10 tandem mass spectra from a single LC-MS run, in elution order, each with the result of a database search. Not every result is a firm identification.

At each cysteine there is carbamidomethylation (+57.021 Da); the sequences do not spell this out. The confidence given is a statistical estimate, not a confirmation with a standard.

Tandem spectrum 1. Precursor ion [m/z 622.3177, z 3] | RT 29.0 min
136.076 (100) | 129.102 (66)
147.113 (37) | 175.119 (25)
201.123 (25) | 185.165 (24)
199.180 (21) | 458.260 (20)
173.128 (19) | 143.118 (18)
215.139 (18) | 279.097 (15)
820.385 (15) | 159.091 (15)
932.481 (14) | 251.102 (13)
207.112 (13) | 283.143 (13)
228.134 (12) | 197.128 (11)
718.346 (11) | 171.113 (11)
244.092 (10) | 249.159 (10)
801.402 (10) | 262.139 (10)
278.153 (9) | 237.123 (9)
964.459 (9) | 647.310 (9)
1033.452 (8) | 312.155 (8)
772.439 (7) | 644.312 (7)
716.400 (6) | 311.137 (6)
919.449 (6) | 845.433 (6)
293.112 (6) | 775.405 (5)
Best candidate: KSDISGSVATVDQEAVMK
ID confidence: 0.90
Modifications: none
Monoisotopic mass: 1863.9248 Da
Order not shown by the fragments: K1-A9, D12-V16
Ion assignments: 129.10 y(1)-H2O; 147.11 y(1); 278.15 y(2); 820.39 y(7); 845.43 b(9); 919.45 y(8)

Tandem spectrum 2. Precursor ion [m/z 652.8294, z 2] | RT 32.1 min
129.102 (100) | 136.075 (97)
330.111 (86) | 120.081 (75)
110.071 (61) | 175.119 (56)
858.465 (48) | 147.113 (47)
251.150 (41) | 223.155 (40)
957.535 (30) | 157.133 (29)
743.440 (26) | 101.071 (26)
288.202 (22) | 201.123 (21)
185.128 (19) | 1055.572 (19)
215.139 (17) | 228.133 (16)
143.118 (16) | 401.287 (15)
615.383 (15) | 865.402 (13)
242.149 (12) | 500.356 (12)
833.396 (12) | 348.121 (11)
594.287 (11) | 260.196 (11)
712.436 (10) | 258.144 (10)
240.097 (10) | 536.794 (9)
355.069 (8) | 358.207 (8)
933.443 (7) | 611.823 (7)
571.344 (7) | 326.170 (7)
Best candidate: EAM(ox)VDQDVILR
ID confidence: 0.99
Modifications: oxidation on M3
Monoisotopic mass: 1303.6442 Da
Order not shown by the fragments: E1-M3
Ion assignments: 101.07 Q immonium; 175.12 y(1); 288.20 y(2); 330.11 b(3)-H2O; 348.12 b(3); 401.29 y(3); 500.36 y(4); 615.38 y(5); 743.44 y(6); 858.47 y(7); 957.54 y(8)
Apparently also in the isolation window: HLVDEPQNLIK, 2+, precursor 653.36. Ions: 147.11 y(1); 251.15 b(2); 260.20 y(2); 594.29 b(5); 712.44 y(6); 933.44 b(8); 1055.57 y(9)

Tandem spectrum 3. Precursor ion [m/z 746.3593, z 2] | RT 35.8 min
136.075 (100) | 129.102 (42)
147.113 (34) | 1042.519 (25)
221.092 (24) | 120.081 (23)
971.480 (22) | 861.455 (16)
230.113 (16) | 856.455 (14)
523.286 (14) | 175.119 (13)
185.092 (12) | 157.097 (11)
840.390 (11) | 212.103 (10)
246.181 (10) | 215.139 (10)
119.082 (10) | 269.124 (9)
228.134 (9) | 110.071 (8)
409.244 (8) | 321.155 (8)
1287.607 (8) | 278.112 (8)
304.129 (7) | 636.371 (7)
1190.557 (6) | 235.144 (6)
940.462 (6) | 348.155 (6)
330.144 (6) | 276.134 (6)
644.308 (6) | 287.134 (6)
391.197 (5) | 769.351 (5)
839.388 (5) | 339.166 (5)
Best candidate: YGTQADGYINYVK
ID confidence: 0.99
Modifications: none
Monoisotopic mass: 1490.7042 Da
Order not shown by the fragments: Y1-G2, T3-Q4, G7-Y8
Ion assignments: 129.10 y(1)-H2O; 136.08 Y immonium; 147.11 y(1); 212.10 int(TQ-H2O); 221.09 b(2); 228.13 int(IN); 230.11 int(TQ); 246.18 y(2); 269.12 int(GTQ-H2O); 278.11 int(NY); 287.13 int(GTQ); 304.13 b(3)-H2O; 391.20 int(YIN); 409.24 y(3); 523.29 y(4); 636.37 y(5); 856.46 y(7); 971.48 y(8); 1042.52 y(9)

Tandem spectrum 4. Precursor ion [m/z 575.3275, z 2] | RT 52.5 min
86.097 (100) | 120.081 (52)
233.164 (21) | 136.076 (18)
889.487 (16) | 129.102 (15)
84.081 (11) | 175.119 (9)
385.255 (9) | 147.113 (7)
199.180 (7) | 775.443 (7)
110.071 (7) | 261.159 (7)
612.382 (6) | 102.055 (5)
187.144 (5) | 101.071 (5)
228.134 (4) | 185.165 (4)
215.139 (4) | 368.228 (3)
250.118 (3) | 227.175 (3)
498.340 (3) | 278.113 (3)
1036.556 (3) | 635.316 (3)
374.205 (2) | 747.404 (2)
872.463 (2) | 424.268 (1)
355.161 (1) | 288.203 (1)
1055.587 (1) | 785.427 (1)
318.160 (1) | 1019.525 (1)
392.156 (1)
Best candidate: LFNYNIPLR
ID confidence: 0.99
Modifications: none
Monoisotopic mass: 1148.6342 Da
Order not shown by the fragments: none
Ion assignments: 86.10 L/I immonium; 120.08 F immonium; 136.08 Y immonium; 175.12 y(1); 228.13 int(NI); 233.16 a(2); 250.12 int(NY-CO); 261.16 b(2); 278.11 int(NY); 288.20 y(2); 368.23 y(3)-NH3; 385.26 y(3); 392.16 int(NYN); 498.34 y(4); 612.38 y(5); 775.44 y(6); 872.46 y(7)-NH3; 889.49 y(7); 1019.53 y(8)-NH3; 1036.56 y(8)

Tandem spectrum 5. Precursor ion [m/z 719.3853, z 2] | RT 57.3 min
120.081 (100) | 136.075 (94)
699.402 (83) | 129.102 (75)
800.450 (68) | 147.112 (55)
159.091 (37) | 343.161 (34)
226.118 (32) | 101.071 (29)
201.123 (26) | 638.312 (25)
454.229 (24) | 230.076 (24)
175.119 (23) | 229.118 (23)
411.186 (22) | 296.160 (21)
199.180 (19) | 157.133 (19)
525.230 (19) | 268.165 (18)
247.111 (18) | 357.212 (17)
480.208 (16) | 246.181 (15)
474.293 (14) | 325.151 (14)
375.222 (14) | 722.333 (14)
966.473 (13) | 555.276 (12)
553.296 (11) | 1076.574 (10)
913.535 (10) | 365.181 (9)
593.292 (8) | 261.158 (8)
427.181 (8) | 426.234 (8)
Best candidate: (pyro)-QALDNITPQVEVK
ID confidence: 0.99
Modifications: cyclisation to pyroglutamate on the N-terminus
Monoisotopic mass: 1436.7511 Da
Order not shown by the fragments: Q1-L3, P8-Q9
Ion assignments: 101.07 Q immonium; 129.10 y(1)-H2O; 147.11 y(1); 246.18 y(2); 268.17 a(3); 296.16 b(3); 343.16 int(LDN); 357.21 y(3)-H2O; 375.22 y(3); 411.19 b(4); 426.23 int(NITP); 454.23 int(PQVE); 474.29 y(4); 525.23 b(5); 553.30 int(PQVEV); 638.31 b(6); 699.40 y(6); 722.33 b(7)-NH3; 800.45 y(7); 913.54 y(8)

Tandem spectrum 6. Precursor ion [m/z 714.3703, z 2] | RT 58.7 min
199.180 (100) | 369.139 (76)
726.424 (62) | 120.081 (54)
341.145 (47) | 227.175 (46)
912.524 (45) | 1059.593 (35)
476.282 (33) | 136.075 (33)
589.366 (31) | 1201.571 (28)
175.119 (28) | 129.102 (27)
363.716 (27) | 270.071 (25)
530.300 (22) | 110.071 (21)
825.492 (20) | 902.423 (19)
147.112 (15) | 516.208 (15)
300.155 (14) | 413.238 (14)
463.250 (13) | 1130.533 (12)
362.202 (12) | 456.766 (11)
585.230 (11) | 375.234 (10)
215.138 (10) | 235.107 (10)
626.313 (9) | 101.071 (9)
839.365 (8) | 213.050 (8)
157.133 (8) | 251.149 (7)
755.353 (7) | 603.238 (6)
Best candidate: IIADIFEYTSQK
ID confidence: 0.90
Modifications: none
Monoisotopic mass: 1426.7344 Da
Order not shown by the fragments: S10-Q11
Ion assignments: 101.07 Q immonium; 120.08 F immonium; 129.10 y(1)-H2O; 136.08 Y immonium; 147.11 y(1); 199.18 a(2); 227.18 b(2); 300.16 int(IAD); 362.20 y(3); 413.24 b(4); 463.25 y(4); 626.31 y(5); 755.35 y(6); 902.42 y(7); 1130.53 y(9); 1201.57 y(10)

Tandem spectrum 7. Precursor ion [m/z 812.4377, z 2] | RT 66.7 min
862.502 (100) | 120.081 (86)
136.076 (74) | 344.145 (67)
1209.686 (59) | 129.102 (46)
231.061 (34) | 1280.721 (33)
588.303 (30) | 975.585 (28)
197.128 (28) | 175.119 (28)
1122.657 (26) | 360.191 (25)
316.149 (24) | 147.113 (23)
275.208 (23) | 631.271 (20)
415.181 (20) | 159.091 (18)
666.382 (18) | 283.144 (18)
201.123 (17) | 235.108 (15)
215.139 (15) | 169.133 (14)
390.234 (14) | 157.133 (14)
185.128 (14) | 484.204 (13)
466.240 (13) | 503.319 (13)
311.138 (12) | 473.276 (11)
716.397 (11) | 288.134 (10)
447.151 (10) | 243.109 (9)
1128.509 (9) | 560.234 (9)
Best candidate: DDIASFLPVYLDKK
ID confidence: 0.99
Modifications: none
Monoisotopic mass: 1622.8556 Da
Order not shown by the fragments: P8-V9
Ion assignments: 120.08 F immonium; 129.10 y(1)-H2O; 136.08 Y immonium; 147.11 y(1); 157.13 int(IA-CO); 169.13 int(PV-CO); 185.13 int(IA); 197.13 int(PV); 231.06 b(2); 235.11 int(SF); 275.21 y(2); 316.15 a(3); 344.15 b(3); 360.19 int(PVY); 390.23 y(3); 415.18 b(4); 473.28 int(LPVY); 484.20 b(5)-H2O; 503.32 y(4); 588.30 int(PVYLD); 631.27 b(6)-H2O; 666.38 y(5); 716.40 int(PVYLDK); 862.50 y(7); 975.59 y(8); 1122.66 y(9); 1209.69 y(10); 1280.72 y(11)

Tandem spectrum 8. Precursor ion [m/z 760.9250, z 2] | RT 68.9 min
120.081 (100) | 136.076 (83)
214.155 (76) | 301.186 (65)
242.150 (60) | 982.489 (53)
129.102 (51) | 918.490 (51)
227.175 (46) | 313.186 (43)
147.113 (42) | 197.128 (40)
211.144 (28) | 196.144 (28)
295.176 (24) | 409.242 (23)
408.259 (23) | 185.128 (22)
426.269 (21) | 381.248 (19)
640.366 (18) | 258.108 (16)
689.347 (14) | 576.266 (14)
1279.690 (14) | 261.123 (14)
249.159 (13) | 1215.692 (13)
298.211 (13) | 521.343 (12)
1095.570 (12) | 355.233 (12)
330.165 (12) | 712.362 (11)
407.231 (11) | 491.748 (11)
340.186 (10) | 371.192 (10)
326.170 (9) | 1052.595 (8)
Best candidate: QIALLPYVTDLM(ox)K
ID confidence: 0.99
Modifications: oxidation on M12
Monoisotopic mass: 1519.8320 Da
Order not shown by the fragments: Q1-I2, P6-D10, L11-M12
Ion assignments: 129.10 y(1)-H2O; 136.08 Y immonium; 147.11 y(1); 185.13 int(IA); 211.14 int(LP); 214.16 a(2); 227.18 int(LL); 242.15 b(2); 261.12 int(PY); 295.18 b(3)-H2O; 298.21 int(IAL); 313.19 b(3); 330.17 int(TDL); 407.23 y(3); 408.26 b(4)-H2O; 409.24 b(4)-NH3; 426.27 b(4); 491.75 y(8)(2+); 521.34 b(5)-H2O; 576.27 int(PYVTD); 689.35 int(PYVTDL); 918.49 y(8)-CH4SO; 982.49 y(8); 1095.57 y(9); 1215.69 y(11)-CH4SO; 1279.69 y(11)

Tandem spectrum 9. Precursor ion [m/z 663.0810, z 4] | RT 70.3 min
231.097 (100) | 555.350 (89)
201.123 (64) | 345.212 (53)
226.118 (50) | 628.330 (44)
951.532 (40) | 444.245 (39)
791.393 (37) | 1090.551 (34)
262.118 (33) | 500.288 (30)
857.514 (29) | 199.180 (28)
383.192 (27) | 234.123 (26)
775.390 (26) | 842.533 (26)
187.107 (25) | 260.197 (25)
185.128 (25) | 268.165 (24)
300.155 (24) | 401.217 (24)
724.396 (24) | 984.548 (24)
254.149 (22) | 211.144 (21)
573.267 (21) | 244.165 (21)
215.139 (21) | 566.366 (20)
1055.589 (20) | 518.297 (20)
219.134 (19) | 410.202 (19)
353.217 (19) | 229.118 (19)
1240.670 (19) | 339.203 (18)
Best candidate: GITEPTPTFSACFGQAFLELHPTK
ID confidence: 0.60
Other contenders: none of these (prob. 0.40)
Ion assignments: 244.17 a(3); 254.15 b(3)-H2O; 345.21 y(3); 383.19 b(4)-H2O; 724.40 y(6); 984.55 y(8); 1055.59 y(9); 1240.67 y(11)

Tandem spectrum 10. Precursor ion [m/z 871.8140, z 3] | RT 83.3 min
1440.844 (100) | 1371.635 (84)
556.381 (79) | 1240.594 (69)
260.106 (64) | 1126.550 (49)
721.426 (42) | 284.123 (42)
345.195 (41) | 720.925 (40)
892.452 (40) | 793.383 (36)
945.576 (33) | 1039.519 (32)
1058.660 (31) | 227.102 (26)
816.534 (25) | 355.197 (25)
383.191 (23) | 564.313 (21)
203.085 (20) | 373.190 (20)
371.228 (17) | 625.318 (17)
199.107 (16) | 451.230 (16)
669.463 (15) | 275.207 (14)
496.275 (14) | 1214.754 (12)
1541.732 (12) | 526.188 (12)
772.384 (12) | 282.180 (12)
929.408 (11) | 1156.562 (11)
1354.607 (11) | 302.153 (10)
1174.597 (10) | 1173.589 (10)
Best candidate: AADGNNFGTVIIPEGVIEFIPAIKK
ID confidence: 0.90
Modifications: none
Monoisotopic mass: 2612.4214 Da
Order not shown by the fragments: A1-I12, P13-E14, G15-V16, P21-I23
Ion assignments: 275.21 y(2); 282.18 int(IPA); 284.12 int(PEG); 371.23 int(GTVI); 383.19 int(PEGV); 496.28 int(PEGVI); 526.19 b(6)-NH3; 556.38 y(5); 625.32 int(PEGVIE); 669.46 y(6); 720.93 y(13)(2+); 721.43 y(13)(2+)+i; 816.53 y(7); 929.41 b(10)-H2O; 945.58 y(8); 1058.66 y(9); 1156.56 b(12)-NH3; 1173.59 b(12); 1174.60 b(12)+i; 1214.75 y(11); 1440.84 y(13)

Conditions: Proteins were digested with trypsin. The instrument in this experiment was Q Exactive HF.